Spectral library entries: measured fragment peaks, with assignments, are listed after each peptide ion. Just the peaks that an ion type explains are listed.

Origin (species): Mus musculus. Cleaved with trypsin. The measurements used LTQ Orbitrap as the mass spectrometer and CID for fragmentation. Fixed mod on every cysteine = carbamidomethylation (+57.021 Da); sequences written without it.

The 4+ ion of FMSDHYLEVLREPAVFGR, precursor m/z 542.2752
232.140 1 y2
251.121 13 a2
279.116 7 b2
379.208 9 y3
381.892 1 y10(3+)
438.688 1 b7-18(2+)
447.694 3 b7(2+)
466.258 2 y8(2+)
478.276 4 y4
503.209 1 b8-18(2+)
512.215 4 b8(2+)
516.955 1 y13(3+)
522.800 9 y9(2+)
561.749 2 b9(2+)
562.641 2 y14(3+)
563.607 3 b14(3+)
563.941 4 b14(3+) iso1
572.334 10 y10(2+)
600.983 1 y15(3+)
618.233 1 b5
629.995 100 y16(3+)
636.855 14 y11(2+)
673.674 14 y17(3+)
693.397 5 y12(2+)
760.862 2 b12(2+)
774.929 2 y13(2+)
835.901 2 b14-18(2+)
836.403 2 b14-18(2+) iso1
844.907 11 b14(2+)
894.380 1 b7
894.440 2 b15(2+)
894.942 3 b15(2+) iso1
1023.421 2 b8
Estimated confidence: 0.99